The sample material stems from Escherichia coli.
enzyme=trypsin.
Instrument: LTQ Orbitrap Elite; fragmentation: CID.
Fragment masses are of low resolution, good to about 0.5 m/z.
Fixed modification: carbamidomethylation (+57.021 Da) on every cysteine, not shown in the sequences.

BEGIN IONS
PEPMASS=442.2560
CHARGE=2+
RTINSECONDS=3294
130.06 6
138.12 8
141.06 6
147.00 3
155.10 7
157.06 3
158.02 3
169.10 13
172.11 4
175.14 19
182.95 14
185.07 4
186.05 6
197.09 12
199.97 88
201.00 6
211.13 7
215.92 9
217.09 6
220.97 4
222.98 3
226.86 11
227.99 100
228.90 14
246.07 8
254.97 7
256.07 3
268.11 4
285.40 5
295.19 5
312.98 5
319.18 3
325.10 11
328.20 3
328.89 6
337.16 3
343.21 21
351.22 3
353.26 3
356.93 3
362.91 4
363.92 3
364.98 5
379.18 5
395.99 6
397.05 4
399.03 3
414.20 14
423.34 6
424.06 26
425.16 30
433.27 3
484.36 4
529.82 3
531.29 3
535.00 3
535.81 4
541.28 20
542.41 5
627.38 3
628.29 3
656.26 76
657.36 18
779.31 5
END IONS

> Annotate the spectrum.
175.14 is y1 +R, 246.07 is y2 +A, 541.28 is y5 +VPV, 656.26 is y6 +D, 227.99 is b2 +NL, 343.21 is b3 +D, 157.06 is y1-H2O, 211.13 is b2-NH3, 325.10 is b3-H2O, 424.06 is b4-H2O, 199.97 is a2, 414.20 is a4, 425.16 is b4-NH3 or y4-NH3, 542.41 is y5 isotope, 657.36 is y6 isotope

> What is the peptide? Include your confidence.
NLDVPVAR
Confidence: probable, 95%
Runners-up: nothing close